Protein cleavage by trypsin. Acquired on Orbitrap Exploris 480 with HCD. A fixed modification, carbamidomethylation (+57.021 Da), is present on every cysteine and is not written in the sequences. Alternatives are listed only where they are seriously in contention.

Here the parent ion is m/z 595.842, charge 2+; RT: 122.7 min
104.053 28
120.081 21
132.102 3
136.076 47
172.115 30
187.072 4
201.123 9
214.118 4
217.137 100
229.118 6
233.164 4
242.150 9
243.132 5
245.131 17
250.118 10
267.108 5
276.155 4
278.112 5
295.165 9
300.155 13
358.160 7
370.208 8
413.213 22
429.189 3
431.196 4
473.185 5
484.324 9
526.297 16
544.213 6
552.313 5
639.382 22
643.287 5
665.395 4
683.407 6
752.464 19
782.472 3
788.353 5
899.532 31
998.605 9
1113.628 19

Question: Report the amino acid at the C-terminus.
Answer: Leucine or isoleucine, L/I.

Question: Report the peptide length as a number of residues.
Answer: It contains 10 residues.

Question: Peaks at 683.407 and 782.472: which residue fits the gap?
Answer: The gap equals 99.065 and corresponds to valine (V), which has a residue mass of 99.068.

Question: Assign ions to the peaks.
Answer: 132.102 y1 | 136.076 imm Y | 242.150 b2 | 295.165 y2 | 370.208 b3 | 552.313 b5-H2O | 665.395 b6-H2O | 683.407 b6 | 782.472 b7

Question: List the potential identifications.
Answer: IQQLSLVNYL
Reliability: 99%
Likely co-fragmented peptide: MIADLEDVFILLHEK (3+, m/z 595.99): 245.131 b2 | 276.155 y2 | 413.213 y3 | 431.196 b4 | 526.297 y4 | 639.382 y5 | 752.464 y6 | 788.353 b7 | 899.532 y7 | 998.605 y8 | 1113.628 y9